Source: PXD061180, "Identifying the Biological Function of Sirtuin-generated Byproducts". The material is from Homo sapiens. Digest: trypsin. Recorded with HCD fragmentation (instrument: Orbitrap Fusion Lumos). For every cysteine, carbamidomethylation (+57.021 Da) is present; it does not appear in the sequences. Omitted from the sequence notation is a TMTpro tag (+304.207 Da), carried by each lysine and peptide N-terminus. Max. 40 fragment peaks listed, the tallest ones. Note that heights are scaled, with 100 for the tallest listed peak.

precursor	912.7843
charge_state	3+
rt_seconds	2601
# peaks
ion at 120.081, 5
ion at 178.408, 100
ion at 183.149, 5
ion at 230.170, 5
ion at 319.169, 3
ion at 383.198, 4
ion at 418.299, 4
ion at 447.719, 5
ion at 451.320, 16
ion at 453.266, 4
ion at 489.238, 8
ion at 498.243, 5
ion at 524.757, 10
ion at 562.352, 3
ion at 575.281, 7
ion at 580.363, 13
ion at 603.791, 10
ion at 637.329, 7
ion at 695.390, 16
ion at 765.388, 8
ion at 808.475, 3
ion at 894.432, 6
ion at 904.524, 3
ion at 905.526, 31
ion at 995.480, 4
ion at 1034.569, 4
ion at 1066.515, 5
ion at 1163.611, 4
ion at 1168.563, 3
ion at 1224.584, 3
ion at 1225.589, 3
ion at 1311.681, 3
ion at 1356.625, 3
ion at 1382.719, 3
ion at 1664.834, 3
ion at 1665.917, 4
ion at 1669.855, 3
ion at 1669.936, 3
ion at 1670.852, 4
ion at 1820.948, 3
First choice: M(+15.99)NAQETATGMAFEEPIDEK
Certainty: 99%
Modified residues: oxidation on M1 | Chemical formula: C104[13C]14H188N24[15N]4O41S2 | Monoisotopic mass: 2735.3279 Da | Precursor mass error: +1.1 ppm | Backbone bonds with an ion: 13 of 18 | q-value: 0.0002 | Protein match: 17S U2 SnRNP complex component HTATSF1 (HTATSF1, O43719) | Location: 411-429 | Protein's organism: Homo sapiens
Fragment matches: 451.320: y1 | 580.363: y2 | 695.390: y3 | 808.475: y4 | 905.526: y5 | 453.266: y5(2+) | 1034.569: y6 | 1163.611: y7 | 637.329: b3 | 765.388: b4 | 894.432: b5 | 995.480: b6 | 1066.515: b7 | 1224.584: b9 | 562.352: y2-18 | 120.081: F immonium | 1225.589: b9+i